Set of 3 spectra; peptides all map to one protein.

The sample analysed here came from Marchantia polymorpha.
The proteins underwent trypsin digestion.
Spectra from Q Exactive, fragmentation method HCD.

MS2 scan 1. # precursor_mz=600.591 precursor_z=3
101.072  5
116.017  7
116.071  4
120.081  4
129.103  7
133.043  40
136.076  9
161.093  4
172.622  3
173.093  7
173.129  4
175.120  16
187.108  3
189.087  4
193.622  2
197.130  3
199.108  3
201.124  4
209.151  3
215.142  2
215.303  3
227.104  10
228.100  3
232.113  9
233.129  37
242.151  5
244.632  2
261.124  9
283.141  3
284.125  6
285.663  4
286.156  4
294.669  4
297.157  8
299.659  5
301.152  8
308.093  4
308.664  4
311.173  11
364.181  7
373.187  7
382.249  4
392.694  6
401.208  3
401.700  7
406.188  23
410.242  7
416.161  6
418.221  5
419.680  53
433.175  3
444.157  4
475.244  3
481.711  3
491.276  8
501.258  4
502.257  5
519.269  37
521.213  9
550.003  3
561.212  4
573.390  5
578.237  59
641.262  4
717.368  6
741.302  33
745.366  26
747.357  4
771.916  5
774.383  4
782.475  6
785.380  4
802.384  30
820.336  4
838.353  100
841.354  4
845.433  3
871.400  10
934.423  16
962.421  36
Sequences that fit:
#1 RFNTPEGC[Carbamidomethyl]PYGDAC[Carbamidomethyl]R, probability 0.99
Annotation:
120.081  Imm-F
133.043  Imm-C(cam)
136.076  Imm-Y
175.120  y1
199.108  TP internal
227.104  PE internal
233.129  PY-CO internal
261.124  PY internal
284.125  PEG internal
299.659  b5-H2O²⁺
308.664  b5²⁺
364.181  b6-H2O²⁺
373.187  b6²⁺
392.694  b7-H2O²⁺
401.700  b7²⁺
406.188  y3
418.221  b3
419.680  y7²⁺
433.175  PYGD internal
444.157  PEGC[Carbamidomethyl] internal
481.711  b8²⁺
491.276  a4
501.258  b4-H2O
519.269  b4
521.213  y4
561.212  y5-NH3
578.237  y5
641.262  y11²⁺
717.368  a6
741.302  y6
745.366  b6
802.384  b7
820.336  y7-H2O
838.353  y7
934.423  a8
962.421  b8

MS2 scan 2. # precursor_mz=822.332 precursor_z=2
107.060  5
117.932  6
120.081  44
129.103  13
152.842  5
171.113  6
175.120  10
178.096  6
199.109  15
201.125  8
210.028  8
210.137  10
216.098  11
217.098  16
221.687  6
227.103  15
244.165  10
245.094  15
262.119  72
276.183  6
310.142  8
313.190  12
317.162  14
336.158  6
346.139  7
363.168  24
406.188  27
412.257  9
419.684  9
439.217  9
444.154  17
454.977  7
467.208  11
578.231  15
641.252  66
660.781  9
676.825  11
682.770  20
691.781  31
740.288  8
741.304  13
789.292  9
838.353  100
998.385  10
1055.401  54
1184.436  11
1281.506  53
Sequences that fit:
#1 FNTPEGC[Carbamidomethyl]PYGDAC[Carbamidomethyl]R, probability 0.99
Annotation:
120.081  Imm-F
171.113  TP-CO internal
175.120  y1
199.109  TP internal
216.098  NT internal
227.103  PE internal
245.094  b2-NH3
262.119  b2
346.139  b3-NH3
363.168  b3
406.188  y3
419.684  y7²⁺
444.154  PEGC[Carbamidomethyl] internal
578.231  y5
641.252  y11²⁺
682.770  y12-H2O²⁺
691.781  y12²⁺
740.288  y13-NH3²⁺
741.304  y6
789.292  b7-NH3
838.353  y7
998.385  y8
1055.401  y9
1184.436  y10
1281.506  y11

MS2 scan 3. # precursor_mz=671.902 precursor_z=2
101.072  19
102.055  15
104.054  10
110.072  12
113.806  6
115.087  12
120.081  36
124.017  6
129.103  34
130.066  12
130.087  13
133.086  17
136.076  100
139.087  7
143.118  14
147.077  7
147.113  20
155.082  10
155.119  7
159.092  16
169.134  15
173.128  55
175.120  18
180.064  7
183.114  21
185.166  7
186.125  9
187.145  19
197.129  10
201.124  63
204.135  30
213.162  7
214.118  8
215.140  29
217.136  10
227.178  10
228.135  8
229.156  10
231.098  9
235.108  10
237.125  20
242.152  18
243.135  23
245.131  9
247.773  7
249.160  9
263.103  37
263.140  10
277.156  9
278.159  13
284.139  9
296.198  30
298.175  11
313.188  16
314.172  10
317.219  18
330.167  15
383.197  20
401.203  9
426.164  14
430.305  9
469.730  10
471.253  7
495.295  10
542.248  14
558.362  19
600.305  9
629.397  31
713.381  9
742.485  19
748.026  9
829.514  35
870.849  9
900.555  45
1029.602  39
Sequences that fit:
#1 ISIEASLAGAIIGK, probability 0.99
Annotation:
102.055  Imm-E
129.103  y1-H2O
130.087  y1-NH3
147.113  y1
173.128  a2
183.114  b2-H2O
186.125  y2-H2O
201.124  b2
204.135  y2
242.152  LAG internal
296.198  b3-H2O
313.188  LAGA internal
314.172  IEA internal
317.219  y3
330.167  SIE internal
401.203  SIEA internal
430.305  y4
558.362  y6
629.397  y7
742.485  y8
829.514  y9
900.555  y10
1029.602  y11

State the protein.
C3H1-type domain-containing protein (AXG93_1998s1290, A0A176VLQ4).

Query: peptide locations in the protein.
RFNTPEGCPYGDACR (36-50), FNTPEGCPYGDACR (37-50), ISIEASLAGAIIGK (292-305).

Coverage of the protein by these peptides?
Sequence coverage is 7% (29 of 408 residues).